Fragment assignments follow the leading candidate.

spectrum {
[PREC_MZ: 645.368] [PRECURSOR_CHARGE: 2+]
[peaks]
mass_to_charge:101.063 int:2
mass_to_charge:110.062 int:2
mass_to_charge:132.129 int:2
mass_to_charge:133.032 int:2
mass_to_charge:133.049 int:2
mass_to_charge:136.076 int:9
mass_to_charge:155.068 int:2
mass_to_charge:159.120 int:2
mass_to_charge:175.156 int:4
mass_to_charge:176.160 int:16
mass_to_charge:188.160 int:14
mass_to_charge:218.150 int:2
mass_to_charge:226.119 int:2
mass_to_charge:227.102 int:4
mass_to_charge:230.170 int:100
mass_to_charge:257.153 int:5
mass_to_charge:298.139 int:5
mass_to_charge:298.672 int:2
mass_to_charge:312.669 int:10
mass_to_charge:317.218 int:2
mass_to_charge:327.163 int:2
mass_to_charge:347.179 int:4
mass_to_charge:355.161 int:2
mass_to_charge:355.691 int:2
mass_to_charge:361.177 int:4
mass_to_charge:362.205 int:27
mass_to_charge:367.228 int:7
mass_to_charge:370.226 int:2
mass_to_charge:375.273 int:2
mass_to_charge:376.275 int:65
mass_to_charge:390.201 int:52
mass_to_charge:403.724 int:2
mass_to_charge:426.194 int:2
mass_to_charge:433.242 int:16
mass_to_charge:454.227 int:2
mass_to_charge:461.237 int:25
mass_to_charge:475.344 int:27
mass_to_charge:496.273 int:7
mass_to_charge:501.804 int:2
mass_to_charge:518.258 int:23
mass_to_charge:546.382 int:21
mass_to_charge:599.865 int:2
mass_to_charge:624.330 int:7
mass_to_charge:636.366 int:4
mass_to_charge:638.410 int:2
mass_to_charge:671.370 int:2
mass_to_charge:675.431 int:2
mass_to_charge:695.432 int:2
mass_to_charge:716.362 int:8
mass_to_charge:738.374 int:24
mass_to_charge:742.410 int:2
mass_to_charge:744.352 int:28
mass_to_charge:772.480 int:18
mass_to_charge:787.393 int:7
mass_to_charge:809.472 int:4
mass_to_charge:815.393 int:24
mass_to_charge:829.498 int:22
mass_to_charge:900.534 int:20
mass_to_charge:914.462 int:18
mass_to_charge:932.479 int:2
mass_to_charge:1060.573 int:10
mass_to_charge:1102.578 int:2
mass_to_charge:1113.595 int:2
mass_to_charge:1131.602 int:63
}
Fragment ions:
- y1, 376.275
- y2, 475.344
- y3, 546.382
- y4, 675.431
- y5, 772.480
- y6, 829.498
- y7, 900.534
- b1, 390.201
- b2, 461.237
- b3, 518.258
- b5, 744.352
- b6, 815.393
- b7, 914.462
- a1, 362.205
- a2, 433.242
- a5, 716.362
- a6, 787.393
- parent-H2O++, 636.366
- internal AGP, 226.119
- internal PE, 227.102
- internal PEA, 298.139
- internal AGPE, 355.161
- whole tag, 230.170
Candidate peptides:
* [+229.1629]-C[+57.0215]AGPEAVK[+229.1629] 99%
Elemental formula: C50[13C]8H98N12[15N]2O16S
Theoretical neutral mass: 1288.7215 Da
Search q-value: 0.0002
From protein: Leucine-rich alpha-2-glycoprotein (LRG1, P02750)
Location: 329-336
Observed mass: 1288.721 Da
Residues whose order the peaks leave open: none

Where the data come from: Organism(s): Homo sapiens. Sample details: material: secretome (cell culture supernatant). The peptides result from digestion with trypsin. The data come from Q Exactive.